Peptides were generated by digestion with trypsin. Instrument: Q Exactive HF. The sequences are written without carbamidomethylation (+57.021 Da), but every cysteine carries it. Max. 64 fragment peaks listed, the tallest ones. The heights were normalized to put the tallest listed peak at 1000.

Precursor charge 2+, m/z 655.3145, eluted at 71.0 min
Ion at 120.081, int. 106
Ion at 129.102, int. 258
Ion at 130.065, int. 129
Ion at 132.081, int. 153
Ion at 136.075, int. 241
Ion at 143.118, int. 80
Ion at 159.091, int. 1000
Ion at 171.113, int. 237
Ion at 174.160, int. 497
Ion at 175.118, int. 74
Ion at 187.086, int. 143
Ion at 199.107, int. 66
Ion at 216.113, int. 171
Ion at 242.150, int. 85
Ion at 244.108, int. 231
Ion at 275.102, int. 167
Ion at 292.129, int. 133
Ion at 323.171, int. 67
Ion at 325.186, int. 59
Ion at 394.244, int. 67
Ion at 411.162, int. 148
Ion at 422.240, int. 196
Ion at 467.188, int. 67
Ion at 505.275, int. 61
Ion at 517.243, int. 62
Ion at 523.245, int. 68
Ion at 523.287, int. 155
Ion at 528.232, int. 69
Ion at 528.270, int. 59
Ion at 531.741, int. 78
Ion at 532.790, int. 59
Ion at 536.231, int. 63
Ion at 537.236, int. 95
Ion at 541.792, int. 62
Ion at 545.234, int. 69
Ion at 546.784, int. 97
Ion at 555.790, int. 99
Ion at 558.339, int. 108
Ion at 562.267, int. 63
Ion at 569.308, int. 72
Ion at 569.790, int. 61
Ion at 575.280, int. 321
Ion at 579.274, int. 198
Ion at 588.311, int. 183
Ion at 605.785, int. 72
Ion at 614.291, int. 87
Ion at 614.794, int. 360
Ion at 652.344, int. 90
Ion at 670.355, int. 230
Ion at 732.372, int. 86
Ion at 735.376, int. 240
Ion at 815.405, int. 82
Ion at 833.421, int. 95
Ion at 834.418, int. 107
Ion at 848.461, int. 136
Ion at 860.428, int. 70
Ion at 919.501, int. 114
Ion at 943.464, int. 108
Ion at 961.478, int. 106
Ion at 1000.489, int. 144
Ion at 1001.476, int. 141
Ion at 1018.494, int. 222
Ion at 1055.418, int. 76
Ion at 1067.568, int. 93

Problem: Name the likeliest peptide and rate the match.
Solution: TPPAGVFYQGWS
P(correct): 0.99

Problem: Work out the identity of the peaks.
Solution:
imm(W) 159.091
imm(Y) 136.075
a_2 171.113
b_7 670.355
b_10 1018.494
internal PPAGV 422.240
b_6 523.287
b_10-H2O 1000.489
b_10-NH3 1001.476
y_2 292.129
b_9-H2O 943.464
b_9 961.478
imm(F) 120.081
b_8 833.421
b_7-H2O 652.344
b_8-H2O 815.405
internal PPAGVF 569.308
internal PPAG 323.171
b_2 199.107
b_6-H2O 505.275
internal PAGV 325.186

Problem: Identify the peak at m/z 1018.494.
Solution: Peak m/z 1018.494 -> b_10: the first 10 residues (TPPAGVFYQG), charge 1+.

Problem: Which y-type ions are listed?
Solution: y2.